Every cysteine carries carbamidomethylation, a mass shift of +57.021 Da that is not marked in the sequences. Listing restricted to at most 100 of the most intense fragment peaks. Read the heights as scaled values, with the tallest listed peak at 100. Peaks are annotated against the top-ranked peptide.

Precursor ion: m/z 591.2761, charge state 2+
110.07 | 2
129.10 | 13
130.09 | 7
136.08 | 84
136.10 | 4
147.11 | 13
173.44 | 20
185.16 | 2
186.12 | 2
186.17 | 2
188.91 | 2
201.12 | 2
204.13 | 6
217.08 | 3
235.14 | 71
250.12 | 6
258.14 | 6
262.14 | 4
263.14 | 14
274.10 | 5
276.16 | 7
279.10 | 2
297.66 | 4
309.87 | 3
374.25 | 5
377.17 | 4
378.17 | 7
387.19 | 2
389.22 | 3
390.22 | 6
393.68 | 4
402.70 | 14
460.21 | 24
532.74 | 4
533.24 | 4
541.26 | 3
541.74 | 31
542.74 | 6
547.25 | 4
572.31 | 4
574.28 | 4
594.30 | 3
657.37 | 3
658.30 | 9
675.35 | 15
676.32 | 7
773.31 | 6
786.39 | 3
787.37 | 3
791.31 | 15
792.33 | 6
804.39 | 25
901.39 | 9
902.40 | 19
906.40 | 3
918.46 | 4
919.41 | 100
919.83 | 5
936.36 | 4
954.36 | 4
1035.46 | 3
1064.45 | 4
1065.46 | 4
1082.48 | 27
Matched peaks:
| m/z | ion |
|---|---|
| 147.11 | y(1) |
| 276.16 | y(2) |
| 675.35 | y(5) |
| 804.39 | y(6) |
| 402.70 | y(6)^2 |
| 919.41 | y(7) |
| 460.21 | y(7)^2 |
| 1082.48 | y(8) |
| 541.74 | y(8)^2 |
| 263.14 | b(2) |
| 378.17 | b(3) |
| 906.40 | b(7) |
| 129.10 | y(1)-H2O |
| 130.09 | y(1)-NH3 |
| 258.14 | y(2)-H2O |
| 387.19 | y(3)-H2O |
| 787.37 | y(6)-NH3 |
| 901.39 | y(7)-H2O |
| 902.40 | y(7)-NH3 |
| 1064.45 | y(8)-H2O |
| 1065.46 | y(8)-NH3 |
| 532.74 | y(8)-H2O^2 |
| 533.24 | y(8)-NH3^2 |
| 235.14 | a(2) |
| 279.10 | int YN(+0.98) |
| 136.08 | imm(Y) |
Peptide call: VYN(+0.98)ENREEK - 0.99
Mods: deamidation on N3; Formula: C49H76N14O20; Precursor error: +1.4 ppm; Intensity explained: 74%; Protein: 2-hydroxyglutaryl-CoA dehydratase D-component (hgdB, D5RC19); Observed mass: 1180.538 Da

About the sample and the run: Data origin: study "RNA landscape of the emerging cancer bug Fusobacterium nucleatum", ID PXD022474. Sample species: Fusobacterium nucleatum subsp. nucleatum ATCC 23726. Experimental condition: strain: ATCC 23726. The digestion used trypsin. Note that the data were acquired on Orbitrap Fusion with HCD fragmentation.